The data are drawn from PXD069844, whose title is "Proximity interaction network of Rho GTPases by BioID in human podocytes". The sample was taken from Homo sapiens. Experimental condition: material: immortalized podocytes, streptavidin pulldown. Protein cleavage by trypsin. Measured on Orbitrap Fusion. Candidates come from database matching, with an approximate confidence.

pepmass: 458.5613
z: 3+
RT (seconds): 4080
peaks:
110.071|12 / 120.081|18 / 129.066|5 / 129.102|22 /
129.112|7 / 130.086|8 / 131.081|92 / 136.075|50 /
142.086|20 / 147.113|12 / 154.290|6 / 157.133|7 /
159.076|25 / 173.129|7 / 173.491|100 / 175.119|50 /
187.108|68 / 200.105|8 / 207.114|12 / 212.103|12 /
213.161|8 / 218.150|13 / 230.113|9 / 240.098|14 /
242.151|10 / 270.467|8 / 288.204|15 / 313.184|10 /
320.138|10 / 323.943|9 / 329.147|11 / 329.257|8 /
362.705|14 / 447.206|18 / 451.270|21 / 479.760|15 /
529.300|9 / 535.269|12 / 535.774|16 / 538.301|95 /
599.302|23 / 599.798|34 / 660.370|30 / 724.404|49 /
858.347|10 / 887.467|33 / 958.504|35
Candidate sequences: {"SAQEAYK[Carboxymethyl]SYIR": 0.75, "anything else": 0.25}
Neutral mass: 1372.662 Da
Peak labels: y1 (175.119); y2 (288.204); y3 (451.270); y4 (538.301); y5 (724.404); y5^2 (362.705); y6 (887.467); y7 (958.504); y7^2 (479.760); b2 (159.076); y8-H2O^2 (535.269); y9-H2O^2 (599.302); y9-NH3^2 (599.798); a2 (131.081); int. AQ (200.105); int. AQE (329.147); immonium Y (136.075); y8-H2O^2 M+1 (535.774)